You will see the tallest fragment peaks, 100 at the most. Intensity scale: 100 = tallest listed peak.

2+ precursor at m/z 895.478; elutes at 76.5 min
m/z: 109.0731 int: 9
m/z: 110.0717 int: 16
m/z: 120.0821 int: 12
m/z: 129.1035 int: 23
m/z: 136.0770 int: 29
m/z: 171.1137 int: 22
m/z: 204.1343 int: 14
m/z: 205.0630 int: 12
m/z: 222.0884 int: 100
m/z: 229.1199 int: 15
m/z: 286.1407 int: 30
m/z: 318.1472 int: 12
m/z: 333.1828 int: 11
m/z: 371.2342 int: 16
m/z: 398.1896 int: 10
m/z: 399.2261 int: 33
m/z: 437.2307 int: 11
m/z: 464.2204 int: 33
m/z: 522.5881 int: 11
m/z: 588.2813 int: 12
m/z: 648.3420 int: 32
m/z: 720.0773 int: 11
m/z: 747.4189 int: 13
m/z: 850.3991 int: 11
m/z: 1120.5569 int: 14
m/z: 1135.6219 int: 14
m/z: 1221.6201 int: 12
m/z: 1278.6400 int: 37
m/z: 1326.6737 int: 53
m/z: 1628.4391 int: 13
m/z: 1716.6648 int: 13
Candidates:
#1 IGIDLGTTNSAVAIMEGK	secure
Modified residues: none; Molecular formula: C76H132N20O27S; Backbone bonds with an ion: 9 of 17; Measured neutral mass: 1788.941 Da; Peptide ends: one end was not made by the enzyme; Order not shown by the fragments: I1-G2, I3-D4, T7-A11, A13-I14, G17-K18
Annotated peaks:
- y2+, 204.1343
- y3+, 333.1828
- y4+, 464.2204
- y6+, 648.3420
- y7+, 747.4189
- y12+, 1221.6201
- y13+, 1278.6400
- b2+, 171.1137
- b4+, 399.2261
- y1-H2O+, 129.1035
- internal GID, 286.1407

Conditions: Sample organism: Saccharomyces cerevisiae. Recorded for this sample: material: mitochondria; genotype: wild type; method: Orbitrap Exploris 480, DDA positive mode. Proteolytic enzyme: trypsin. Fragmentation used: HCD.